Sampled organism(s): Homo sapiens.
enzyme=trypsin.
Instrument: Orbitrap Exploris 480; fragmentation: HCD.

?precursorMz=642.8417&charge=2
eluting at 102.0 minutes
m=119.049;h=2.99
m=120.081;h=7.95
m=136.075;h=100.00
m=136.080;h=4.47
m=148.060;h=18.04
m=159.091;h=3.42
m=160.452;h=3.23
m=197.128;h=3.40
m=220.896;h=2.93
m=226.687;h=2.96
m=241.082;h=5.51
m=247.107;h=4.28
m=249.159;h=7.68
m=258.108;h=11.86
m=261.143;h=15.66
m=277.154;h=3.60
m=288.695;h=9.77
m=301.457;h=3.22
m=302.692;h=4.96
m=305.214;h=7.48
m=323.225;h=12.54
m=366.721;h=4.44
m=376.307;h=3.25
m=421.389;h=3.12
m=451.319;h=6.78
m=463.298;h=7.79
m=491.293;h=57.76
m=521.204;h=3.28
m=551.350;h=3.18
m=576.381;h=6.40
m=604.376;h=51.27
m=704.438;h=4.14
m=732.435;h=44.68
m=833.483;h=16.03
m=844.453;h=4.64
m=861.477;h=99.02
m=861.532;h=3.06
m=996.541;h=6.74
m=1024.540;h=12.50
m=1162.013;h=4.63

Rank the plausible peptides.
(tmtpro)-WIQEYLE (confidence 99%)

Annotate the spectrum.
136.075 Y immonium, 148.060 y(1), 159.091 W immonium, 249.159 int YL-CO, 258.108 int QE, 261.143 y(2), 277.154 int YL, 305.214 whole tag, 463.298 a(1), 491.293 b(1), 576.381 a(2), 604.376 b(2), 704.438 a(3), 732.435 b(3), 833.483 a(4), 844.453 b(4)-NH3, 861.477 b(4), 996.541 a(5), 1024.540 b(5)